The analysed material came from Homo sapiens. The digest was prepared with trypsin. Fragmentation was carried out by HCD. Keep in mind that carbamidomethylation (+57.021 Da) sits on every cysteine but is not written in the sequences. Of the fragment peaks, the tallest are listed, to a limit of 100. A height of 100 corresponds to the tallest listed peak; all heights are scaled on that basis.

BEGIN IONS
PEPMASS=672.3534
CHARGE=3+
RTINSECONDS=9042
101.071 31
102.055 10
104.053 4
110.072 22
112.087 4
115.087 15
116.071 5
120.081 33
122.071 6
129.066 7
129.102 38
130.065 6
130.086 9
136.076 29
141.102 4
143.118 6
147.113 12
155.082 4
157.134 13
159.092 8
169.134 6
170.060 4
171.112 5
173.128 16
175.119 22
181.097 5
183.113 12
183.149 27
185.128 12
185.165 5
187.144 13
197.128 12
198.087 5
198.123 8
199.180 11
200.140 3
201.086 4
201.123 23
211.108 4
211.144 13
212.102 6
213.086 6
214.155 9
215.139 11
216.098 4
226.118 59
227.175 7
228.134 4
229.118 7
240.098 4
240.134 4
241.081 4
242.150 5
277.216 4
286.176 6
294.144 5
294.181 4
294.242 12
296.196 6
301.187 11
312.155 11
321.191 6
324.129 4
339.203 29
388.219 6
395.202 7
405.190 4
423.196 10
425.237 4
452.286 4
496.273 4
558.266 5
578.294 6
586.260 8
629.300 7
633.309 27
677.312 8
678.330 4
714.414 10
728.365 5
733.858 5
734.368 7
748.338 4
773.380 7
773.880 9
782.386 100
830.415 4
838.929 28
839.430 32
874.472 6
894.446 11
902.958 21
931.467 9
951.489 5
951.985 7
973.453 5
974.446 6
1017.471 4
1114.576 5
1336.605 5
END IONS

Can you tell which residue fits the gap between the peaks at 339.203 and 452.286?
Peak-to-peak difference 113.083; matches leucine or isoleucine (L/I), residue mass 113.084.

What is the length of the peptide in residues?
Residue count: 17.

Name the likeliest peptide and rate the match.
LPQLPITNFSRDWQSGR, probability 0.99

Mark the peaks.
101.071 imm Q | 112.087 imm R-NH3 | 120.081 imm F | 159.092 imm W | 175.119 y1 | 183.149 a2 | 211.144 b2 | 321.191 b3-H2O | 339.203 b3 | 452.286 b4 | 633.309 y5 | 677.312 y11 2+ | 733.858 y12 2+ | 748.338 y6 | 773.380 y13-H2O 2+ | 773.880 y13-NH3 2+ | 782.386 y13 2+ | 830.415 y14-NH3 2+ | 838.929 y14 2+ | 839.430 y14 2+ M+1 | 894.446 y15-NH3 2+ | 902.958 y15 2+ | 951.489 y16 2+ | 951.985 y16 2+ M+1 | 973.453 y8-H2O | 974.446 y8-NH3 | 1336.605 y11-NH3

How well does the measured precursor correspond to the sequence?
A theoretical m/z of 672.3534 puts the error at 0.0 ppm.

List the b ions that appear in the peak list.
b2, b3 and b4.

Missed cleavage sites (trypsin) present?
No cut occurred after R11, so the count is 1.

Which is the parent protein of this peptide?
Filamin-A (FLNA, P21333), residues 180 to 196.